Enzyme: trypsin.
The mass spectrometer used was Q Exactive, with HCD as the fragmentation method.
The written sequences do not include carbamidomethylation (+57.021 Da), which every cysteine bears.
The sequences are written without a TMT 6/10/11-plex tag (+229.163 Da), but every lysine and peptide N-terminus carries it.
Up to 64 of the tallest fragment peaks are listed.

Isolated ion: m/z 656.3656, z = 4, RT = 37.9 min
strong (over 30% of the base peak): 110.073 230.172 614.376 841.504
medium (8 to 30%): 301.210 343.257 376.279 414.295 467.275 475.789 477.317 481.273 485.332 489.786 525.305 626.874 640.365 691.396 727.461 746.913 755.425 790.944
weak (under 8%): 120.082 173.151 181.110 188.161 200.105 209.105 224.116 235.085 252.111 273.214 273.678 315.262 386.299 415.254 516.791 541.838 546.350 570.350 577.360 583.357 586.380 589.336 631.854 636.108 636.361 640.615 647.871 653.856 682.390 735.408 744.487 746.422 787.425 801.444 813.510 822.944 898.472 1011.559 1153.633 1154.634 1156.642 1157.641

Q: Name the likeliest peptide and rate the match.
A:
1. LAAELNHAQESM[Oxidation]EGYKK [0.99]

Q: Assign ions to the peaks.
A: 376.279 = y1, 477.317 = y4++, 541.838 = y5++, 787.425 = y9++, 822.944 = y10++, 343.257 = b1, 414.295 = b2, 485.332 = b3, 614.376 = b4, 727.461 = b5, 841.504 = b6, 489.786 = b7++, 525.305 = b8++, 589.336 = b9++, 653.856 = b10++, 755.425 = y9-CH4SO++, 790.944 = y10-CH4SO++, 481.273 = b7-NH3++, 516.791 = b8-NH3++, 315.262 = a1, 386.299 = a2, 586.380 = a4, 813.510 = a6, 640.365 = precursor-CH4SO++++, 181.110 = int(HA-CO), 200.105 = int(AQ), 209.105 = int(HA), 224.116 = int(NH-CO), 252.111 = int(NH), 110.073 = imm. H, 230.172 = whole tag, 640.615 = precursor-CH4SO++++ 13C

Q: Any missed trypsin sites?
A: 1; cleavage was missed after K16.

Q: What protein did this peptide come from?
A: Keratin, type II cuticular Hb1 (Krt81, Q9ERE2, Mus musculus), residues 176 to 192; the same sequence is also encoded elsewhere (other genes: 2).

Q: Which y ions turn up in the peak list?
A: y1, y4, y5, y9 and y10.

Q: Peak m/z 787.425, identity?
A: The m/z 787.425 peak is y9++, meaning the last 9 residues (QESMEGYKK), charge 2+.